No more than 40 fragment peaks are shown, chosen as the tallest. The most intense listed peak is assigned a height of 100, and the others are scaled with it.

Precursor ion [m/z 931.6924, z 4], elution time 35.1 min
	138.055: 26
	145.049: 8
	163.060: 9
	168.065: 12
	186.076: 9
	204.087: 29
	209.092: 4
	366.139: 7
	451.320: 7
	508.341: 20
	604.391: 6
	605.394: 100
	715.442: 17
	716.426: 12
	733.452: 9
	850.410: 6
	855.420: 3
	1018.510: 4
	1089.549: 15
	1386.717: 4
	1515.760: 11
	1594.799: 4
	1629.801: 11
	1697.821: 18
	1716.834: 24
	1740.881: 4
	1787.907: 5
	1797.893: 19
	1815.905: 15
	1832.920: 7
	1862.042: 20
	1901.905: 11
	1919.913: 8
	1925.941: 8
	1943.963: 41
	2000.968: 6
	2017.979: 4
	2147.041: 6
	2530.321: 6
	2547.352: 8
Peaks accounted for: none
Best hit: unknown

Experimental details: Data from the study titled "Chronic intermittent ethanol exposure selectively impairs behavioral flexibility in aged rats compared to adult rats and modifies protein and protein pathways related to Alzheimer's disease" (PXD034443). This one is from Rattus norvegicus. Recorded for this sample: material: hippocampus; time: young adult (8 weeks old at start); tmt mix: ethanol gavage and water gavage rats; fraction: 20. Digestion of the proteins employed trypsin. What were the spectra measured on? Q Exactive HF.